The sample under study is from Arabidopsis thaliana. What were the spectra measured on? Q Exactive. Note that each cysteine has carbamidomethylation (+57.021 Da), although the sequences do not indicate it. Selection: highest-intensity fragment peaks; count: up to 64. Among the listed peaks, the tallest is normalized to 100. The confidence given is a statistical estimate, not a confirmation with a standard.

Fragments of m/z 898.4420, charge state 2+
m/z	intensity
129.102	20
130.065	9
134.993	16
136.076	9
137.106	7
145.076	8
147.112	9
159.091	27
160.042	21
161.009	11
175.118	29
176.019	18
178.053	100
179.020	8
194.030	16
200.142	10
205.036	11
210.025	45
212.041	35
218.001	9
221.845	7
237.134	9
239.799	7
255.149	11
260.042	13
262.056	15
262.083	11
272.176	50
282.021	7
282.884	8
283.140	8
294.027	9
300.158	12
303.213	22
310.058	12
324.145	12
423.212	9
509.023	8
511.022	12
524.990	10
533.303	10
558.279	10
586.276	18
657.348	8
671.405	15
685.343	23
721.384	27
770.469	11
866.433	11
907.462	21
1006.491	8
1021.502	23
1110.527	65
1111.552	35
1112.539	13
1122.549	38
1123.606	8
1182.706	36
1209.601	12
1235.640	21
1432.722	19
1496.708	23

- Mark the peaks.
  175.118 (y1 +R), 303.213 (y2 +K), 533.303 (y4 +TE), 721.384 (y6 +ST), 907.462 (y7 +W), 1021.502 (y8 +N), 1122.549 (y9 +T), 1235.640 (y10 +L), 1496.708 (y13 +GGM(ox)), 1432.722 (y13-CH4SO), 272.176 (a2), 866.433 (prec-CH4SO^2+), 262.083 (int. GGM(ox)), 159.091 (imm W)

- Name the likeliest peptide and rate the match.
  WLGGM(ox)LTNWSTTEKR
Reliability: almost certain

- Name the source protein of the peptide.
  Small ribosomal subunit protein uS2c (rps2, P56797), residues 100 to 114.

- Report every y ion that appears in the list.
  y1, y2, y4, y6, y7, y8, y9, y10 and y13.

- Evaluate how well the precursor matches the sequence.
  Calculation gives m/z 898.4434, hence an error of -1.6 ppm.